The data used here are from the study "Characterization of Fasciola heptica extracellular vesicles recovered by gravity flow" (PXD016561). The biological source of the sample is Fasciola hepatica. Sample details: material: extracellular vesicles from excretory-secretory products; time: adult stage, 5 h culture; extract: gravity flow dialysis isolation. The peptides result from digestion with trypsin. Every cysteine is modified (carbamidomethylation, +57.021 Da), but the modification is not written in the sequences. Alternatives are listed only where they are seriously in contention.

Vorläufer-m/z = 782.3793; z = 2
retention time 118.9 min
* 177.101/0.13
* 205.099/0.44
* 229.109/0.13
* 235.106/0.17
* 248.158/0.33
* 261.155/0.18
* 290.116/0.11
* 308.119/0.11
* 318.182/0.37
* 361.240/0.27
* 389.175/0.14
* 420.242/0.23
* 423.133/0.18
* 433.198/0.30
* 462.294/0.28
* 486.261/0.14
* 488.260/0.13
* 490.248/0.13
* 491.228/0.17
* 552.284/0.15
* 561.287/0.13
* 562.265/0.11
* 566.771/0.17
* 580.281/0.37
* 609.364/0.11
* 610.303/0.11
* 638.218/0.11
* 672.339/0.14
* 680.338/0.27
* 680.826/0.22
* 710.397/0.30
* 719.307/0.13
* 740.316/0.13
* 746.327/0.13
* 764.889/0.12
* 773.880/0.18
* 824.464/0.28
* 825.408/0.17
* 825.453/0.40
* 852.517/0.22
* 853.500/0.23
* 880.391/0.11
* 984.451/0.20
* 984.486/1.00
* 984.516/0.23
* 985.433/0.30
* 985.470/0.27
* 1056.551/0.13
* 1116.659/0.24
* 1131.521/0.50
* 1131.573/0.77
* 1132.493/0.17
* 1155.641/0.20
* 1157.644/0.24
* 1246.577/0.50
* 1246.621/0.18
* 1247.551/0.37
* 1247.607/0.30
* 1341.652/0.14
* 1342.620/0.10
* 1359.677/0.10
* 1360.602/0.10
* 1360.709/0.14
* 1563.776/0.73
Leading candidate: GFLDFCNTFTLTK (99%)
Mass error: +0.1 ppm | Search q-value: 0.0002 | Protein's organism: Fasciola hepatica | Observed mass: 1562.744 Da | Order taken from the database: G1-F2, T12-K13
Marked peaks:
* 177.101 = a2
* 205.099 = b2
* 248.158 = y2
* 318.182 = b3
* 361.240 = y3
* 423.133 = int. DFC
* 462.294 = y4
* 552.284 = a5
* 562.265 = b5-H2O
* 580.281 = b5
* 609.364 = y5
* 680.338 = y11^2
* 710.397 = y6
* 740.316 = b6
* 773.880 = precursor-NH3^2
* 824.464 = y7
* 984.486 = y8
* 1131.573 = y9
* 1246.577 = y10
* 1341.652 = y11-H2O
* 1342.620 = y11-NH3
* 1359.677 = y11